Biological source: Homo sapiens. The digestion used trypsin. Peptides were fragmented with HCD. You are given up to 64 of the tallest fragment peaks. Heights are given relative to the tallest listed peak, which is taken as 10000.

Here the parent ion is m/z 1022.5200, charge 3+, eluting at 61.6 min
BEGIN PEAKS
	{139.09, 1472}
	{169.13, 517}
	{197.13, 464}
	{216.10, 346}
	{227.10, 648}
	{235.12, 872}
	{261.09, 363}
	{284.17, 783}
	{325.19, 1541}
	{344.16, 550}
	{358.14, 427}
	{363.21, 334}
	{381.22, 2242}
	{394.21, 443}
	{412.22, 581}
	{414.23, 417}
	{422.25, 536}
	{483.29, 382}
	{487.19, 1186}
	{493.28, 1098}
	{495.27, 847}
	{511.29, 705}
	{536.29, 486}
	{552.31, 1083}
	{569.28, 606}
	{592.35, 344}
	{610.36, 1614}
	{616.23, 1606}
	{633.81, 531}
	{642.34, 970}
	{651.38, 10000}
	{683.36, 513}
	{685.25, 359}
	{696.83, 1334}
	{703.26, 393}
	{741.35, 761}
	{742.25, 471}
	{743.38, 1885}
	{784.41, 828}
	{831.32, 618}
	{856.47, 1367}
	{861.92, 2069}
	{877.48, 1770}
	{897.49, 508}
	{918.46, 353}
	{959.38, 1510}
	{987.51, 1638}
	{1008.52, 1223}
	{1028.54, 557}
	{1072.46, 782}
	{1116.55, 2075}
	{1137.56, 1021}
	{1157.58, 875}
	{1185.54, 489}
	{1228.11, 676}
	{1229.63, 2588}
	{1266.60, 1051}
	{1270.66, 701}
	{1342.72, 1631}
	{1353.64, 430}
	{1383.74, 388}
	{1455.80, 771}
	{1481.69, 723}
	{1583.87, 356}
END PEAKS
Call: (ac)-PVQSVVPEMEESGAQLLLEMLTFNPHK
Probability: 90%
Competing matches: none
Molecular formula: C136H217N33O43S2 | Mass error: +4.3 ppm | Matched intensity: 34% | Bond coverage: 12 of 26 | From protein: Cyclin-dependent kinase 4 (CDK4, P11802) | Residues whose order the peaks leave open: P1-A14, H26-K27
Peak identities:
BEGIN PEAKS
	{139.09, 1472} ?
	{169.13, 517} ?
	{197.13, 464} ?
	{216.10, 346} int SGA
	{227.10, 648} ?
	{235.12, 872} ?
	{261.09, 363} ?
	{284.17, 783} y(2)
	{325.19, 1541} ?
	{344.16, 550} int SGAQ
	{358.14, 427} int PEM
	{363.21, 334} y(3)-H2O
	{381.22, 2242} y(3)
	{394.21, 443} ?
	{412.22, 581} ?
	{414.23, 417} int VQSV
	{422.25, 536} ?
	{483.29, 382} ?
	{487.19, 1186} int PEME
	{493.28, 1098} ?
	{495.27, 847} y(4)
	{511.29, 705} ?
	{536.29, 486} ?
	{552.31, 1083} ?
	{569.28, 606} ?
	{592.35, 344} ?
	{610.36, 1614} ?
	{616.23, 1606} int PEMEE
	{633.81, 531} ?
	{642.34, 970} y(5)
	{651.38, 10000} ?
	{683.36, 513} ?
	{685.25, 359} ?
	{696.83, 1334} ?
	{703.26, 393} int PEMEES
	{741.35, 761} ?
	{742.25, 471} ?
	{743.38, 1885} y(6)
	{784.41, 828} ?
	{831.32, 618} ?
	{856.47, 1367} y(7)
	{861.92, 2069} ?
	{877.48, 1770} ?
	{897.49, 508} ?
	{918.46, 353} ?
	{959.38, 1510} ?
	{987.51, 1638} y(8)
	{1008.52, 1223} ?
	{1028.54, 557} ?
	{1072.46, 782} ?
	{1116.55, 2075} y(9)
	{1137.56, 1021} ?
	{1157.58, 875} ?
	{1185.54, 489} ?
	{1228.11, 676} ?
	{1229.63, 2588} y(10)
	{1266.60, 1051} ?
	{1270.66, 701} ?
	{1342.72, 1631} y(11)
	{1353.64, 430} ?
	{1383.74, 388} ?
	{1455.80, 771} y(12)
	{1481.69, 723} ?
	{1583.87, 356} y(13)
END PEAKS